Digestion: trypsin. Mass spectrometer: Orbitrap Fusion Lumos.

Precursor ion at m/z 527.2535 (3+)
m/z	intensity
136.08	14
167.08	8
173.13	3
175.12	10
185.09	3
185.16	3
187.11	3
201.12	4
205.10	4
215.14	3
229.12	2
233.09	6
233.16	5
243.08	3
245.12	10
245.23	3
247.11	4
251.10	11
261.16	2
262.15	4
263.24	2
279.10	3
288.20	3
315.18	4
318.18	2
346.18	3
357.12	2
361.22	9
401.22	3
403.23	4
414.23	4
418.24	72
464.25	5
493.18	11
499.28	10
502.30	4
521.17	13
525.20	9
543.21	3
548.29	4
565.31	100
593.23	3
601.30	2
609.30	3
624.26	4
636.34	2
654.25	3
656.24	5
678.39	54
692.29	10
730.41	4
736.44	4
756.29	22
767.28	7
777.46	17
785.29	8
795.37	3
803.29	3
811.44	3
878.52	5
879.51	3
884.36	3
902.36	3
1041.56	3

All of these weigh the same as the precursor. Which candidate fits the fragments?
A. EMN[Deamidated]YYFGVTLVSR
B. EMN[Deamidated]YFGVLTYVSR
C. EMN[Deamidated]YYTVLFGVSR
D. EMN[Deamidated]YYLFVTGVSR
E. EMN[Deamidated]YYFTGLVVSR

Which one? C, EMN[Deamidated]YYTVLFGVSR. How many b and y ions does each candidate match? 5 for A, 4 for B, 11 for C, 6 for D and 5 for E.

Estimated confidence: 85%
Fragment matches:
  136.08 imm Y
  173.13 TV-CO internal
  175.12 y1
  187.11 VS internal
  201.12 TV internal
  205.10 FG internal
  233.09 a2
  233.16 LF-CO internal
  243.08 b2-H2O
  245.12 y2-NH3
  251.10 N[Deamidated]Y-CO internal
  261.16 LF internal
  262.15 y2
  279.10 N[Deamidated]Y internal
  318.18 LFG internal
  361.22 y3
  401.22 y4-NH3
  418.24 y4
  521.17 b4-H2O
  543.21 N[Deamidated]YYT internal
  548.29 y5-NH3
  565.31 y5
  678.39 y6
  777.46 y7
  785.29 b6-H2O
  803.29 b6
  878.52 y8
  902.36 b7
  1041.56 y9